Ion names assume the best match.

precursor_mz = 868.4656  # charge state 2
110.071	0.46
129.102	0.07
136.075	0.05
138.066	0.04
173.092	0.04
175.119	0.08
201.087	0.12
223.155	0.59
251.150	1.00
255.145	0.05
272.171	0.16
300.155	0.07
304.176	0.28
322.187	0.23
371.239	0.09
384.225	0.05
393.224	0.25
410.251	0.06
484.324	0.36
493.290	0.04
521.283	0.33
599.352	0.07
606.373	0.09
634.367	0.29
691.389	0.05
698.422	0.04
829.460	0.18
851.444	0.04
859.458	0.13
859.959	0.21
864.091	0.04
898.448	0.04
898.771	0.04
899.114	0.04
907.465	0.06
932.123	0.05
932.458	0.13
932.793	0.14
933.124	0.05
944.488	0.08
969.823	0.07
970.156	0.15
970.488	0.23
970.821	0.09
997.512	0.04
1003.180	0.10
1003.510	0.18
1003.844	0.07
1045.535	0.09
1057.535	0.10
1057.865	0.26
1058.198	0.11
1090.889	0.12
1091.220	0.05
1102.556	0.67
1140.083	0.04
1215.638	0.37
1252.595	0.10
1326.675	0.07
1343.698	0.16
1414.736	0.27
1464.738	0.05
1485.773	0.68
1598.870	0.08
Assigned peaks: 175.119 y1 +R, 272.171 y2 +P, 371.239 y3 +V, 484.324 y4 +I, 599.352 y5 +D, 698.422 y6 +V, 829.460 y7 +M, 944.488 y8 +D, 1045.535 y9 +T, 1102.556 y10 +G, 1215.638 y11 +I, 1343.698 y12 +Q, 1414.736 y13 +A, 1485.773 y14 +A, 1598.870 y15 +L, 251.150 b2 +HL, 322.187 b3 +A, 393.224 b4 +A, 521.283 b5 +Q, 634.367 b6 +I, 691.389 b7 +G, 907.465 b9 +TD, 1252.595 b12 +MVD, 255.145 y2-17, 1326.675 y12-17, 304.176 b3-18, 223.155 a2, 493.290 a5, 606.373 a6, 859.458 p-18^2+, 384.225 int. LAAQ, 110.071 Imm-H, 859.959 p-18^2+ M+1
Candidate sequences:
1) HLAAQIGTDMVDIVPR 99%
Modifications: none; Calculated mass: 1734.9087 Da; Mass error: +4.6 ppm; Explained intensity: 74%; Backbone bonds with an ion: 15 of 15; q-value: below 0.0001; Precursor neutral mass: 1734.917 Da

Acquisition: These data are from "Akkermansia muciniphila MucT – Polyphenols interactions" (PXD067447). organism=Akkermansia muciniphila ATCC BAA-835. Conditions of this sample: strain: MucT (ATCC BAA-835); material: cells; medium: basal medium; treatment: vehicle control; time: 21 h. enzyme=trypsin. Instrument: Orbitrap Exploris 480; fragmentation: HCD.